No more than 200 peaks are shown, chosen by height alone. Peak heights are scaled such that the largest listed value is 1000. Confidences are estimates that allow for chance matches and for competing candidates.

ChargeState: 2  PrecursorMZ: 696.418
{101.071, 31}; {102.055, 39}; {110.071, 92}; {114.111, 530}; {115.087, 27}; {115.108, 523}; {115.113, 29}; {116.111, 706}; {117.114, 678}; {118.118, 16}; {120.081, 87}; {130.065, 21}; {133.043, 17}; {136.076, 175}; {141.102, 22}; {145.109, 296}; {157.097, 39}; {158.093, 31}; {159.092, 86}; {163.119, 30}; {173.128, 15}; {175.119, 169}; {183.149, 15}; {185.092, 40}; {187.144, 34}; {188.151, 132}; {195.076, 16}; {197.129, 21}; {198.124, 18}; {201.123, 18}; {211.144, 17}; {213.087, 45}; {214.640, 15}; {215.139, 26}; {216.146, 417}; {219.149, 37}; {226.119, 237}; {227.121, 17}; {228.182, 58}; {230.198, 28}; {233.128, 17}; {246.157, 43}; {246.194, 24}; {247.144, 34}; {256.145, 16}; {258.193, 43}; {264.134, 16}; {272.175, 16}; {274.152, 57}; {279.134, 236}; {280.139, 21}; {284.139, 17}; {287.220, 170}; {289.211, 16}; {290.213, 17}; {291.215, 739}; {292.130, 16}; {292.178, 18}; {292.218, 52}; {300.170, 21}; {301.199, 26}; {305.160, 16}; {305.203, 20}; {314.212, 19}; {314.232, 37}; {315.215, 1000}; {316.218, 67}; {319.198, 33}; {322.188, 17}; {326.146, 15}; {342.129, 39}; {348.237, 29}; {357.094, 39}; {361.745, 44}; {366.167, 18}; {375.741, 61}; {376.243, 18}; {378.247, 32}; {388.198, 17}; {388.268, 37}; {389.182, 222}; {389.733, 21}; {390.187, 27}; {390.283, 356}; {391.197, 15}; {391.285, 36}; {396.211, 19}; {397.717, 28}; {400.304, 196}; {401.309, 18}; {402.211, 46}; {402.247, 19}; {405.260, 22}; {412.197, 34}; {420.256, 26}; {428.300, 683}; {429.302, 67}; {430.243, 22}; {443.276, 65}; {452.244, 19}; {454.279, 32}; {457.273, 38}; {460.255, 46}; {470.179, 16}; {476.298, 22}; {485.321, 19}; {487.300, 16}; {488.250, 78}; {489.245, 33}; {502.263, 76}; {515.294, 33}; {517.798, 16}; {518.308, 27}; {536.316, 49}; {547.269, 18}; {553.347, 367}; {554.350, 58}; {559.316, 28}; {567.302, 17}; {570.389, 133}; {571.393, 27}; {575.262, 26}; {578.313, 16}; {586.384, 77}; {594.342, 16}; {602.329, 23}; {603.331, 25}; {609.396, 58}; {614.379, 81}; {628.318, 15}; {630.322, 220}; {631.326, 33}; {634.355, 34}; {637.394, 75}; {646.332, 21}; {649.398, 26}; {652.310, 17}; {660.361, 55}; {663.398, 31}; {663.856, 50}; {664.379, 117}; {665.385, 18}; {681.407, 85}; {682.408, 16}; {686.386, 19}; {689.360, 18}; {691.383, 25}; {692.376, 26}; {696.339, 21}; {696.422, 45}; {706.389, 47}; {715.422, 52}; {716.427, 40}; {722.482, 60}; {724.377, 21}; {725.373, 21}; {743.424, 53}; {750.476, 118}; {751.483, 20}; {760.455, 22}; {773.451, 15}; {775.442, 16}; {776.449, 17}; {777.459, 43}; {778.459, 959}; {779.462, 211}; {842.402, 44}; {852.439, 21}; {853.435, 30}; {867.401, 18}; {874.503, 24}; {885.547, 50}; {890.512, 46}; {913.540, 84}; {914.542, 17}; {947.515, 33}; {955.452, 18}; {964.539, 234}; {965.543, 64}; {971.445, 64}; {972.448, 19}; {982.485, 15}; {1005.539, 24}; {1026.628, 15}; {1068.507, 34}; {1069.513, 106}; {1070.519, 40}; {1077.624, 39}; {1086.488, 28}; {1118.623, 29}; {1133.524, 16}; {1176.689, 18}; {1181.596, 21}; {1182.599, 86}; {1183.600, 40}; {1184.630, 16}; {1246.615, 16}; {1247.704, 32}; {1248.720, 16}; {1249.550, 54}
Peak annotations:
- 291.215: y1 +K(itraq4)
- 390.283: y2 +V
- 553.347: y3 +Y
- 681.407: y4 +Q
- 778.459: y5 +P
- 389.733: y5++
- 964.539: y6 +W
- 1077.624: y7 +I
- 1176.689: y8 +V
- 216.146: b1 +(itraq4)-A
- 315.215: b2 +V
- 428.300: b3 +I
- 614.379: b4 +W
- 536.316: y3-NH3
- 663.398: y4-H2O
- 664.379: y4-NH3
- 947.515: y6-NH3
- 188.151: a1
- 287.220: a2
- 400.304: a3
- 586.384: a4
- 696.422: precursor++
- 198.124: internal PQ-CO
- 226.119: internal PQ
- 256.145: internal WP-CO
- 264.134: internal QY-CO
- 272.175: internal IW-CO
- 284.139: internal WP
- 292.130: internal QY
- 300.170: internal IW
- 389.182: internal PQY
- 391.197: internal QYV
- 412.197: internal WPQ
- 488.250: internal PQYV
- 575.262: internal WPQY
- 101.071: immonium Q
- 136.076: immonium Y
- 159.092: immonium W
- 145.109: tag ion
- 114.111: tag reporter
- 115.108: tag reporter
- 115.113: tag reporter
- 116.111: tag reporter
- 117.114: tag reporter
- 118.118: tag reporter isotope
- 227.121: internal PQ isotope
- 292.218: y1 isotope
- 316.218: b2 isotope
- 390.187: internal PQY isotope
- 391.285: y2 isotope
- 401.309: a3 isotope
- 429.302: b3 isotope
- 554.350: y3 isotope
- 665.385: y4-NH3 isotope
- 682.408: y4 isotope
- 779.462: y5 isotope
- 965.543: y6 isotope
Top hit: (itraq4)-AVIWPQYVK(itraq4) [99%]
Modified residues: an iTRAQ 4-plex tag on the N-terminus and an iTRAQ 4-plex tag on K9
Molecular formula: C63[13C]6H106N14[15N]2O14
Calculated mass: 1390.8216 Da
Explained intensity: 66%
Bond coverage: 8 of 8
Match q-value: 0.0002
Species: Mus musculus
Observed mass: 1390.821 Da

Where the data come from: The sample comes from Mus musculus. Conditions of this sample: material: sperm; itraq mix: Cmtm4 knockout and wild type. The digestion used trypsin. Source instrument: Q Exactive.